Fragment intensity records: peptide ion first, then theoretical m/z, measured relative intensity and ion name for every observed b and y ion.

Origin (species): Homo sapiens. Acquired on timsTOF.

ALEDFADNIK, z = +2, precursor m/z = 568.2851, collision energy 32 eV
374.240	22	y3
429.198	14	b4
489.267	37	y4
560.304	67	y5
707.372	43	y6
822.399	100	y7
951.442	38	y8
1064.526	36	y9

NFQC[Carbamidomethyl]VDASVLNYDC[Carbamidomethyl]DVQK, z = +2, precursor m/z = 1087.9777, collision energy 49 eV
262.119	34	b2
275.171	39	y2
374.240	49	y3
390.177	100	b3
489.267	56	y4
550.208	31	b4
649.276	22	b5
649.297	23	y5
764.303	26	b6
764.324	30	y6
835.340	11	b7
922.372	14	b8
927.388	28	y7
1041.431	22	y8
1134.525	5	b10
1154.515	36	y9
1253.583	13	y10

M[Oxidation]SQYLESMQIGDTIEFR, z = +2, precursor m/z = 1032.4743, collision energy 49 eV
363.133	48	b3
451.230	56	y3
526.197	45	b4
564.314	68	y4
639.281	58	b5
665.362	36	y5
768.323	45	b6
837.410	71	y7
855.355	12	b7
950.494	100	y8
1078.553	31	y9
1114.454	52	b9
1209.593	41	y10
1296.625	12	y11
1425.668	35	y12
1538.752	15	y13

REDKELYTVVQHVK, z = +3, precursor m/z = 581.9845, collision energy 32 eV
401.178	48	b3
487.277	66	y8^2
511.299	100	y4
529.273	57	b4
543.819	58	y9^2
610.367	45	y5
658.315	76	b5
709.436	15	y6
771.400	37	b6
810.483	73	y7
973.547	99	y8

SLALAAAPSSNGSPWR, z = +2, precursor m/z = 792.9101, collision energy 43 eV
385.245	61	b4
456.282	100	b5
527.319	49	b6
1058.501	34	y10
1129.538	45	y11
1200.576	45	y12
1384.697	5	y14

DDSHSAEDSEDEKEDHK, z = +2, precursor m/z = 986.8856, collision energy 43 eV
284.172	50	y2
528.241	66	y4
542.184	100	b5
613.221	64	b6
656.336	18	y5
742.264	34	b7
857.291	53	b8
1116.480	35	y9
1188.392	16	b11

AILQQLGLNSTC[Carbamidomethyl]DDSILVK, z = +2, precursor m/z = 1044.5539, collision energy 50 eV
359.265	61	y3
426.271	42	b4
472.349	100	y4
554.330	45	b5
559.381	44	y5
667.414	92	b6
674.408	34	y6
724.435	92	b7
789.435	19	y7
837.519	46	b8
949.466	51	y8
951.562	27	b9
1038.594	15	b10
1050.514	26	y9
1137.546	36	y10
1139.642	17	b11
1251.589	36	y11
1364.673	34	y12
1421.694	26	y13
1534.778	15	y14

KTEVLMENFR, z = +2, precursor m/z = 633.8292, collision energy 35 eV
230.150	24	b2
359.193	20	b3
436.230	23	y3
458.261	36	b4
565.273	23	y4
571.345	19	b5
696.313	100	y5
702.385	20	b6
809.397	45	y6
831.428	13	b7
908.466	44	y7
1037.508	20	y8
1092.539	12	b9
1138.556	25	y9

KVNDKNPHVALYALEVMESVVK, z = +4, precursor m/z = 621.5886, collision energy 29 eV
350.193	59	b6^2
396.220	100	y7^2
432.282	66	y4
552.301	59	b10^2
552.802	86	y10^2
561.324	70	y5
608.844	78	b11^2
690.375	74	b12^2
690.876	75	y12^2
692.365	78	y6
699.378	59	b6
725.894	78	b13^2
726.394	76	y13^2
782.436	52	b14^2
791.433	35	y7
846.957	76	b15^2
896.491	53	b16^2
920.476	96	y8
933.490	66	b8

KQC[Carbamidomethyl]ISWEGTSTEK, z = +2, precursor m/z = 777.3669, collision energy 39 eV
377.203	57	y3
464.235	39	y4
622.304	42	y6
932.429	61	b7
1024.458	100	y9
1090.499	50	b9
1137.542	82	y10

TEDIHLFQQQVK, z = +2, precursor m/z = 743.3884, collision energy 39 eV
346.124	40	b3
374.240	41	y3
502.298	100	y4
596.267	73	b5
630.357	7	y5
709.352	34	b6
777.425	81	y6
856.420	34	b7
890.509	21	y7
984.479	48	b8
1027.568	24	y8
1112.537	29	b9
1240.596	21	b10
1339.664	46	b11

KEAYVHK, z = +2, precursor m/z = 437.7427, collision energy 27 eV
258.145	100	b2
284.172	62	y2
383.240	89	y3
546.303	48	y4
591.314	45	b5
617.341	71	y5
728.373	97	b6
746.383	77	y6